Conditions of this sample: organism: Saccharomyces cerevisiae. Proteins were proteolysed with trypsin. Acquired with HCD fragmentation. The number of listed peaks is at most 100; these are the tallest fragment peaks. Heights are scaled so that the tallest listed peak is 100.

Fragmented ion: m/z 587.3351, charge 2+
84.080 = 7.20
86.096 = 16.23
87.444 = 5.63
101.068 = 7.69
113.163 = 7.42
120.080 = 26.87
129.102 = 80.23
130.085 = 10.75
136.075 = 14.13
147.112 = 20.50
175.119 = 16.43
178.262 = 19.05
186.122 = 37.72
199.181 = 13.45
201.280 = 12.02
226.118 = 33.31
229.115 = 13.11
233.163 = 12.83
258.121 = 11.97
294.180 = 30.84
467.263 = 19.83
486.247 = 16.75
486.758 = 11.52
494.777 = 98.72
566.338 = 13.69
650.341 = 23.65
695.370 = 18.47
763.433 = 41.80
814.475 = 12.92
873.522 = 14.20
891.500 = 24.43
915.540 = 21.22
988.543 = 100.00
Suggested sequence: GKPQIQVEFK
Confidence: confident, 99%
Other possibilities: none found
Mods: none
Molecular formula: C54H88N14O15
Calculated mass: 1172.6554 Da
Precursor mass error: +0.2 ppm
Cleavages seen: 6 of 9
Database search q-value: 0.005
Precursor neutral mass: 1172.656 Da
Specificity: one end was not made by the enzyme
Stretches of unproven order: G1-K2, Q6-E8
Fragment assignments: 988.543 is y8, 494.777 is y8 2+, 129.102 is y1-H2O, 763.433 is y6, 186.122 is b2, 226.118 is internal-PQ, 294.180 is y2, 120.080 is Imm-F, 891.500 is y7, 650.341 is y5, 147.112 is y1, 467.263 is internal-PQIQ, 695.370 is internal-PQIQVE, 86.096 is Imm-L/I, 130.085 is y1-NH3, 84.080 is Imm-K-NH3